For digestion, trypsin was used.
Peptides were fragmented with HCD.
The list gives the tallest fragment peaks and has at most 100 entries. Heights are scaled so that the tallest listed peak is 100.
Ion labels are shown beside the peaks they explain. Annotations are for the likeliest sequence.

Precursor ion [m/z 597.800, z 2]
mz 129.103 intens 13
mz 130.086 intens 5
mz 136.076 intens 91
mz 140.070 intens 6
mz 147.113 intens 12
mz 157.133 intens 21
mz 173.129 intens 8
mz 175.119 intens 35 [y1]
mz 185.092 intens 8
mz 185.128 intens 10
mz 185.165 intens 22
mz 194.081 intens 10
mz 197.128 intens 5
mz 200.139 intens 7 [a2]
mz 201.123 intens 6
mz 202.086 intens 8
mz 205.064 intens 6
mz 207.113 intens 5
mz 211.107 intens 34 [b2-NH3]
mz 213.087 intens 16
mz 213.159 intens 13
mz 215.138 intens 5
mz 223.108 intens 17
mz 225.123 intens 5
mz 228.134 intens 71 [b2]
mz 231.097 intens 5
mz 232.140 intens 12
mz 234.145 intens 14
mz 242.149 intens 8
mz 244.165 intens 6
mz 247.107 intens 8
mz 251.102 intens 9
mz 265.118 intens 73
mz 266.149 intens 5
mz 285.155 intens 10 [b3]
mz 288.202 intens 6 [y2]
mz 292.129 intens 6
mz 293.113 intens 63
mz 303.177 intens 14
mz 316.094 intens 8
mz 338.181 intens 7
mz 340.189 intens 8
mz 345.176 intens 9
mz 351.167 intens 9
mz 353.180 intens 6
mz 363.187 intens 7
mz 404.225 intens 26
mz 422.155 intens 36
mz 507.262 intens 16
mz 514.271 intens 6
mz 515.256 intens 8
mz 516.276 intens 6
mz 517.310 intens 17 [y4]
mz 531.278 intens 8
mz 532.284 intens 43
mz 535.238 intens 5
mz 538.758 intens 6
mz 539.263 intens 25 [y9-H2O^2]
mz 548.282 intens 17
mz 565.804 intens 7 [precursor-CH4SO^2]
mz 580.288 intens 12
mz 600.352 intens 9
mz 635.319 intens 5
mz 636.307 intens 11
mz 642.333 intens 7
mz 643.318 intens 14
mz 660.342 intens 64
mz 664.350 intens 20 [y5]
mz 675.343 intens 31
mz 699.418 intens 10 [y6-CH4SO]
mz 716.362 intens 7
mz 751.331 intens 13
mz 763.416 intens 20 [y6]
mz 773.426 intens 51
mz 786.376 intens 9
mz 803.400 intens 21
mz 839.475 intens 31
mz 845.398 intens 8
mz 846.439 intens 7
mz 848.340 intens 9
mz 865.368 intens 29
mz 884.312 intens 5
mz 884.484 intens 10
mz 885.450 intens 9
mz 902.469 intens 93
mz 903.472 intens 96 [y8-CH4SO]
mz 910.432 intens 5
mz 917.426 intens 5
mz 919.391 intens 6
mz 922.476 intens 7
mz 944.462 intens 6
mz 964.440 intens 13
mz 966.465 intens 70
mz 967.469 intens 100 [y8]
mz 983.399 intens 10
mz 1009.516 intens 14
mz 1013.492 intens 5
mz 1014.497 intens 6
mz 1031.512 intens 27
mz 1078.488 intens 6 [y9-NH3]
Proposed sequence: VQGM[Oxidation]VM[Oxidation]TQIR
ID confidence: 99%
Theoretical neutral mass: 1193.5897 Da
Intensity explained: 25%
Backbone bonds with an ion: 7 of 9
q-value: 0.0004
Precursor neutral mass: 1193.585 Da
Residues the ladder does not order: V1-Q2, T7-Q8